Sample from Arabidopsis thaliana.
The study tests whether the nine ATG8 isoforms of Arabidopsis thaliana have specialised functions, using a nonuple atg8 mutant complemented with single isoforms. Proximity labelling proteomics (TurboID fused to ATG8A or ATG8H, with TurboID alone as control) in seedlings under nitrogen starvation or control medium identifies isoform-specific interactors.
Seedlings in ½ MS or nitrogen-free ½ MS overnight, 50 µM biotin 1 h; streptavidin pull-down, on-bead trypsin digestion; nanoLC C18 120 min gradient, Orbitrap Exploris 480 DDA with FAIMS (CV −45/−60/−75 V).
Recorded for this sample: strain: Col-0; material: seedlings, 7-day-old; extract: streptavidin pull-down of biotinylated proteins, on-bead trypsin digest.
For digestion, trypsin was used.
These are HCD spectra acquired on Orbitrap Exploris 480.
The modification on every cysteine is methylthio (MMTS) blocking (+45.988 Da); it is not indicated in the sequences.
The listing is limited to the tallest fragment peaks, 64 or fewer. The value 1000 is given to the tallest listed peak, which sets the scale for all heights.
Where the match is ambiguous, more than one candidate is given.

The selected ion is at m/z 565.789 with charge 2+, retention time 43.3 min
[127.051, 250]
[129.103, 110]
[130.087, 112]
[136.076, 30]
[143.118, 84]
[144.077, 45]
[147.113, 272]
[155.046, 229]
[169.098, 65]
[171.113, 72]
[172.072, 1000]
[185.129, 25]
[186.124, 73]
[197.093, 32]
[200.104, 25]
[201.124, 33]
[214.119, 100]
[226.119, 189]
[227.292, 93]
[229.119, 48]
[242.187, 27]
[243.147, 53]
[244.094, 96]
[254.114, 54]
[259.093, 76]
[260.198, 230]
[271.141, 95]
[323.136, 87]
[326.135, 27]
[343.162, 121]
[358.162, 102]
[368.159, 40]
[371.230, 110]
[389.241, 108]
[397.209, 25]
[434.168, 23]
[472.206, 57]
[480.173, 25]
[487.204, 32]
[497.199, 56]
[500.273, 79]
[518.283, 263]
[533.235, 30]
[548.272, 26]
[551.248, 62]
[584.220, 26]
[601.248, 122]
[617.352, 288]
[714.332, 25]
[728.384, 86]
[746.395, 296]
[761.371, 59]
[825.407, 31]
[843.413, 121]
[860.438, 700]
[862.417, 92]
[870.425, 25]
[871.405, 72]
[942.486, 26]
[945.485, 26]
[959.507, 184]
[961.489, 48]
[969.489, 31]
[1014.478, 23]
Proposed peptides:
- GNVNEVEEIK (confidence 0.99)
Elemental formula: C47H79N13O19; Calculated monoisotopic mass: 1129.5615 Da; Matched intensity: 75%; Bonds covered: 8 of 9; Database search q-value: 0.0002; Measured neutral mass: 1129.563 Da
Marked peaks: 129.103 is y1-H2O, 130.087 is y1-NH3, 144.077 is a2, 147.113 is y1, 155.046 is b2-NH3, 172.072 is b2, 186.124 is internal NV-CO, 201.124 is internal EV-CO, 214.119 is internal NV, 229.119 is internal EV, 242.187 is y2-H2O, 243.147 is a3, 244.094 is internal NE, 254.114 is b3-NH3, 259.093 is internal EE, 260.198 is y2, 271.141 is b3, 343.162 is internal VNE, 358.162 is internal EVE, 368.159 is b4-NH3, 371.230 is y3-H2O, 389.241 is y3, 472.206 is internal NEVE, 487.204 is internal EVEE, 497.199 is b5-NH3, 500.273 is y4-H2O, 518.283 is y4, 617.352 is y5, 728.384 is y6-H2O, 746.395 is y6, 843.413 is y7-NH3, 860.438 is y7, 942.486 is y8-NH3, 959.507 is y8